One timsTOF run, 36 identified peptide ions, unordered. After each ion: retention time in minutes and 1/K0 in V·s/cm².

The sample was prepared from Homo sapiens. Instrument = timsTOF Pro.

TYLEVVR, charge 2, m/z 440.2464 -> 1/K0 0.819, RT 40.3 min
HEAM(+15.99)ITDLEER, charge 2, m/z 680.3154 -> 1/K0 0.987, RT 31.8 min
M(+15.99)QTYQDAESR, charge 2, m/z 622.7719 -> 1/K0 0.927, RT 44.6 min
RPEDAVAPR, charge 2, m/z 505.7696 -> 1/K0 0.857, RT 15.0 min
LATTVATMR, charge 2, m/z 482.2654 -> 1/K0 0.824, RT 32.0 min
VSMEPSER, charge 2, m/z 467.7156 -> 1/K0 0.804, RT 21.0 min
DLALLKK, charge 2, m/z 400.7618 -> 1/K0 0.773, RT 34.5 min
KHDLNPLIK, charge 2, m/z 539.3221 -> 1/K0 0.900, RT 24.7 min
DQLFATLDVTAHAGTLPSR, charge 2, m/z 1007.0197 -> 1/K0 1.277, RT 72.6 min
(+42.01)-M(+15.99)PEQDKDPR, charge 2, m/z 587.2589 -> 1/K0 0.835, RT 19.5 min
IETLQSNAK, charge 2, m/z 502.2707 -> 1/K0 0.850, RT 20.3 min
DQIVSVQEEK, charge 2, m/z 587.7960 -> 1/K0 0.907, RT 32.6 min
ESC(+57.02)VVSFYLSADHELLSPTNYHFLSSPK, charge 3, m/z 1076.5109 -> 1/K0 1.196, RT 90.3 min
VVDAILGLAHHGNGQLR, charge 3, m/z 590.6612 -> 1/K0 0.905, RT 49.5 min
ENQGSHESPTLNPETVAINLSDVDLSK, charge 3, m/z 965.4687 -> 1/K0 1.063, RT 78.5 min
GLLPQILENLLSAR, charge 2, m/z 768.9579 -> 1/K0 1.048, RT 108.1 min
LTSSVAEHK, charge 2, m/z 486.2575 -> 1/K0 0.825, RT 3.4 min
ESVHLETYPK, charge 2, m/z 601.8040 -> 1/K0 0.938, RT 30.4 min
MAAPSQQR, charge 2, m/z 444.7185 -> 1/K0 0.778, RT 11.1 min
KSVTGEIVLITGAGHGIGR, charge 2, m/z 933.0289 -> 1/K0 1.218, RT 53.9 min
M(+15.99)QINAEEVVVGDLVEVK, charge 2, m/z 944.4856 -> 1/K0 1.170, RT 67.4 min
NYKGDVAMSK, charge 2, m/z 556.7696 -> 1/K0 0.869, RT 15.7 min
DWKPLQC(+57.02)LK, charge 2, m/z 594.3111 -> 1/K0 0.934, RT 49.4 min
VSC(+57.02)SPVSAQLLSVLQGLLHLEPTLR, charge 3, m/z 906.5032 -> 1/K0 1.098, RT 112.3 min
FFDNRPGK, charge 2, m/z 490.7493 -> 1/K0 0.825, RT 22.4 min
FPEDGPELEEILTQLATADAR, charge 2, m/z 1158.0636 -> 1/K0 1.259, RT 105.5 min
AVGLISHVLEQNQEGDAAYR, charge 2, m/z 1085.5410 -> 1/K0 1.234, RT 57.8 min
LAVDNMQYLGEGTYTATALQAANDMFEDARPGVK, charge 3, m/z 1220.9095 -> 1/K0 1.284, RT 97.4 min
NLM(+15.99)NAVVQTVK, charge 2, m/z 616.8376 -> 1/K0 0.953, RT 41.9 min
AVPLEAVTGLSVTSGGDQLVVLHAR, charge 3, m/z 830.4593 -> 1/K0 1.108, RT 82.6 min
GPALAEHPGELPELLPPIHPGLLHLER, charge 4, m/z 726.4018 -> 1/K0 1.010, RT 81.2 min
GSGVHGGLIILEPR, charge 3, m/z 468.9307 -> 1/K0 0.797, RT 51.1 min
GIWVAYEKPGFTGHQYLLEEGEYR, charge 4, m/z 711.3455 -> 1/K0 0.967, RT 67.7 min
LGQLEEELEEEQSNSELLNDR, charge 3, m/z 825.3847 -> 1/K0 0.985, RT 70.7 min
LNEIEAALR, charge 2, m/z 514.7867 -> 1/K0 0.848, RT 47.2 min
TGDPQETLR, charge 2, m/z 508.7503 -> 1/K0 0.810, RT 21.9 min